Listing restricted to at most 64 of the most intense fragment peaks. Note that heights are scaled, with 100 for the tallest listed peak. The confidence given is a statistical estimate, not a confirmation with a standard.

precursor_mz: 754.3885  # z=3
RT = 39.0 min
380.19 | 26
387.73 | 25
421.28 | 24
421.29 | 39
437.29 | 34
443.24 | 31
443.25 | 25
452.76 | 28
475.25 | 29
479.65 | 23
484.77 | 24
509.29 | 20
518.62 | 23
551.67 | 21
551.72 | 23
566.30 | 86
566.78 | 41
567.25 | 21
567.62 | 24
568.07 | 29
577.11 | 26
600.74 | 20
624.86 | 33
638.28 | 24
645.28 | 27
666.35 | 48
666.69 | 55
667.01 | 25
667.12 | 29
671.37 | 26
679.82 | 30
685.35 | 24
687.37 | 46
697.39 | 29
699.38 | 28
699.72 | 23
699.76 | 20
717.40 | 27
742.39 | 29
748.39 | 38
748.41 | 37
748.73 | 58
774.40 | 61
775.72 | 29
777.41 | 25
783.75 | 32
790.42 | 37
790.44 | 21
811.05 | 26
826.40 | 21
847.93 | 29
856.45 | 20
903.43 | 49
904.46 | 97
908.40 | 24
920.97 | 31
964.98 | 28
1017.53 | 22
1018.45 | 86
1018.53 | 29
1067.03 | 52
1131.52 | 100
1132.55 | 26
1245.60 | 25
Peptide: KGFDQTINLILDESHERVF, confident, 99%
Mods: none | Molecular formula: C101H157N27O32 | Mass error: -2.3 ppm | Explained intensity: 36% | From protein: U6 snRNA-associated Sm-like protein LSm8 (LSM8, O95777) | Species: Homo sapiens | Neutral mass: 2260.144 Da | Residues the ladder does not order: G2-F3, D4-I7, R17-F19
Matched peaks:
b12-NH3++ 671.37
y5 687.37
prec-H2O+++ 748.39
prec-NH3+++ 748.73
y6 774.40
b7 790.42
b15-NH3++ 847.93
b15++ 856.45
y7 903.43
b8 904.46
b16++ 920.97
y16++ 964.98
b9 1017.53
y8 1018.45
y18++ 1067.03
y9 1131.52

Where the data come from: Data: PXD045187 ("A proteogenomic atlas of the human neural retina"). The sample analysed here came from Homo sapiens. The enzyme used for digestion was chymotrypsin. The mass spectrometer was timsTOF Pro 2.